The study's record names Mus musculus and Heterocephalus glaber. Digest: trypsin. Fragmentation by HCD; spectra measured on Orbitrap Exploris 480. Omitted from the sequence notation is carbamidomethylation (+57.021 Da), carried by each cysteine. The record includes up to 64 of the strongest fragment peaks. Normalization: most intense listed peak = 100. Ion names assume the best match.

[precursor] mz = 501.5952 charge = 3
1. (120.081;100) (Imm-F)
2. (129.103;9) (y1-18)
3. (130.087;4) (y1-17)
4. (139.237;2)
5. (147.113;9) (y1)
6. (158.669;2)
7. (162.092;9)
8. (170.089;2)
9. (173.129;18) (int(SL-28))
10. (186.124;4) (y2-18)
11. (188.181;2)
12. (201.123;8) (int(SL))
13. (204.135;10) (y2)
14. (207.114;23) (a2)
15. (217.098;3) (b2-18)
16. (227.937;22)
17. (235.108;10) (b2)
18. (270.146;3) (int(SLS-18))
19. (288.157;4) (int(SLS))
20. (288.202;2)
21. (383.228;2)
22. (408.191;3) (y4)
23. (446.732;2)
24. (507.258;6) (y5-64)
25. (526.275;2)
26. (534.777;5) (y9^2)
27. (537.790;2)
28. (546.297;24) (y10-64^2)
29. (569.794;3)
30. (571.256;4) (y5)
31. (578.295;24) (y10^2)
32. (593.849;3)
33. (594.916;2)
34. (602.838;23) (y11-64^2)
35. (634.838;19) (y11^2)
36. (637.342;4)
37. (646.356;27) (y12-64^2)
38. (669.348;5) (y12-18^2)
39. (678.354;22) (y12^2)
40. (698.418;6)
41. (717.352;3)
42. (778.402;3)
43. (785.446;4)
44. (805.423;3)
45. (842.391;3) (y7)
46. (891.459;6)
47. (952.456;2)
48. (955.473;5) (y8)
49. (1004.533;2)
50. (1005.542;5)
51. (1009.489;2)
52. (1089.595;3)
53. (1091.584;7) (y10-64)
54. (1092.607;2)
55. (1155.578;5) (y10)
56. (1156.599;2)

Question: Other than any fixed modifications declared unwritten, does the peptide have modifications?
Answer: Yes. Modification list: oxidation on M11.

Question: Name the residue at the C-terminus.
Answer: It is lysine (K).

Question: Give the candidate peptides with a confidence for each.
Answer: FSLSILRDYGM[Oxidation]GK, high, 99%

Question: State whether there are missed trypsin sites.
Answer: Cleavage did not occur after R7; the total is 1.